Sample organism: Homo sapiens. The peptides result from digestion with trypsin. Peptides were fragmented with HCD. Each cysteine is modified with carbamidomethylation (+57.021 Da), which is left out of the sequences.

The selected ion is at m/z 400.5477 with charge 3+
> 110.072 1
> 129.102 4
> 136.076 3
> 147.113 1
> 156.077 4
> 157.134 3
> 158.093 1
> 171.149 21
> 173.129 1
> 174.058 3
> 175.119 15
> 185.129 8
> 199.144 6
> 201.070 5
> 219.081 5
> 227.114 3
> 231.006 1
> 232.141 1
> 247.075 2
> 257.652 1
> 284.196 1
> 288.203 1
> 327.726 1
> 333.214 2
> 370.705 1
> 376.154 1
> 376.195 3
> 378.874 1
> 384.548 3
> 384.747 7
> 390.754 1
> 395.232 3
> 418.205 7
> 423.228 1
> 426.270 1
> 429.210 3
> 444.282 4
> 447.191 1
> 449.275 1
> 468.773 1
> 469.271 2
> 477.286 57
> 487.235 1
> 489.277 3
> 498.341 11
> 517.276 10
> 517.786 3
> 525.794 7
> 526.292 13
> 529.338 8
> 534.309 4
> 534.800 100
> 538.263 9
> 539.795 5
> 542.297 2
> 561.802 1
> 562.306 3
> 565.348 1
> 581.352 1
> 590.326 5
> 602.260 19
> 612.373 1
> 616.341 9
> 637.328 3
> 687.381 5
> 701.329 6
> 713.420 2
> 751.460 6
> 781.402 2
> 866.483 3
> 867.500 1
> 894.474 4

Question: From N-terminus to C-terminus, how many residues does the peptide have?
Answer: Number of residues: 10.

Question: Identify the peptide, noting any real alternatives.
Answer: MN[Deamidated]GQNRPLIR
Probability correct: 0.99

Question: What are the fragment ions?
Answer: y9(2+) = 534.800, y8(2+) = 477.286, y1 = 175.119, y9-NH3(2+) = 526.292, y4 = 498.341, y6(2+) = 384.747, y6-NH3 = 751.460, a2 = 219.081, b2 = 247.075, y2 = 288.203, y1-NH3 = 158.093, y8-NH3(2+) = 468.773, y5(2+) = 327.726

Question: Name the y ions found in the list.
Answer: y1, y2, y4, y5, y6, y8 and y9.

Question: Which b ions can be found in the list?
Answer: b2.

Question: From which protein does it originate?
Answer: Erythroid transcription factor (GATA1, P15976), residues 234 to 243.

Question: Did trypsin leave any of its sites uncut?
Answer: It has none.